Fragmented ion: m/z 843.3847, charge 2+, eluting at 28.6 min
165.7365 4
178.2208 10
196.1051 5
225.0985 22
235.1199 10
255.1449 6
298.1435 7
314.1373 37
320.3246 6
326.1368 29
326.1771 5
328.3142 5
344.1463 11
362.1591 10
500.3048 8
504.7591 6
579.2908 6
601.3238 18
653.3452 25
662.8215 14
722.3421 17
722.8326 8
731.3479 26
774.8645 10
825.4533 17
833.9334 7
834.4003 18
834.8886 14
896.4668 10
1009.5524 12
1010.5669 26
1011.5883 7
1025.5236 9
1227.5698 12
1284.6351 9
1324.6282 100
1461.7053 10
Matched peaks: [(653.3452, "y5"), (896.4668, "y7"), (1025.5236, "y8"), (1227.5698, "y10"), (1324.6282, "y11"), (662.8215, "y11++"), (1461.7053, "y12"), (731.3479, "y12++"), (774.8645, "y13++"), (225.0985, "b2"), (362.1591, "b3"), (255.1449, "y2-NH3"), (722.3421, "y12-H2O++"), (722.8326, "y12-NH3++"), (344.1463, "b3-H2O"), (834.4003, "p-H2O++"), (834.8886, "p-NH3++"), (235.1199, "int(HP)")]
Peptide call: HSHPSDEKDFSFPR, probability 0.99
Elemental formula: C74H104N22O24 | Mass error: -2.7 ppm | Share of listed intensity explained: 60% | Backbone bonds with an ion: 7 of 13 | Protein match: Anion exchange protein 2 (SLC4A2, P04920) | Residues: 427-440 | Taxon: Homo sapiens | Observed mass: 1684.755 Da | Residues the ladder does not order: S5-D6, K8-D9, F10-R14

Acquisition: organism=Homo sapiens. Sample conditions: material: retinal pigment epithelium, organelle-enriched fraction; clinical group: no AMD (Minnesota Grading System stage 1). Peptides were generated by digestion with trypsin. The mass spectrometer used for acquisition was Orbitrap Fusion Lumos.